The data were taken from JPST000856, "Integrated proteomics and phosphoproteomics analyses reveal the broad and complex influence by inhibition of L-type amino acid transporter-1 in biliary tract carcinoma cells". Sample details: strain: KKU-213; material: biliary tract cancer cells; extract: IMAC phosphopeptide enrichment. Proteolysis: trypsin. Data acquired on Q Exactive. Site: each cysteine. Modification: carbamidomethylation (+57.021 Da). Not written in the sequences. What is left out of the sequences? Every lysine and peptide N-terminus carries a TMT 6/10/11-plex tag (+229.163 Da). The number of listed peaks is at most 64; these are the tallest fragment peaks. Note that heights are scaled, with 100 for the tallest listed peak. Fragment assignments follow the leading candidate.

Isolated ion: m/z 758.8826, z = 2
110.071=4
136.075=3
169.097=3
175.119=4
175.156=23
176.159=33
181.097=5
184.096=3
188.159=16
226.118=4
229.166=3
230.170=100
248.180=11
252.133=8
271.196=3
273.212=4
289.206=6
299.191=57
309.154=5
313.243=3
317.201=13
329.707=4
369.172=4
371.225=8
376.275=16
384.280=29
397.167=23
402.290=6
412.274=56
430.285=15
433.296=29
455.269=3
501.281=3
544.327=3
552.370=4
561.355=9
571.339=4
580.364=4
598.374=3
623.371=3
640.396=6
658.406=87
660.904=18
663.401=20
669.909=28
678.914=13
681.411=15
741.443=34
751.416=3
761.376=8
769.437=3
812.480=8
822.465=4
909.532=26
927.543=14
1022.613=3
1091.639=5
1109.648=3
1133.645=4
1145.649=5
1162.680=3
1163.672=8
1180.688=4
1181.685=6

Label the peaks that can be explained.
376.275 → y(1) +K
433.296 → y(2) +G
561.355 → y(3) +Q
658.406 → y(4) +P
329.707 → y(4)^2+
397.167 → b(1) +S(+79.97)
544.327 → y(3)-17
640.396 → y(4)-18
741.443 → y(5)-98
371.225 → y(5)-98^2+
812.480 → y(6)-98
909.532 → y(7)-98
455.269 → y(7)-98^2+
1022.613 → y(8)-98
412.274 → b(2)-98
580.364 → b(4)-98
761.376 → b(5)-98
369.172 → a(1)
230.170 → whole tag

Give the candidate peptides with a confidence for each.
1) S(+79.97)LPAT(+79.97)PQGK, confident, 99%

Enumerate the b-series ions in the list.
b1.

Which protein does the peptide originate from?
Chromatin assembly factor 1 subunit A (CHAF1A, Q13111), residues 255 to 263.

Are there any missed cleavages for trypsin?
Missed sites: 0.

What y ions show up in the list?
y1, y2, y3 and y4.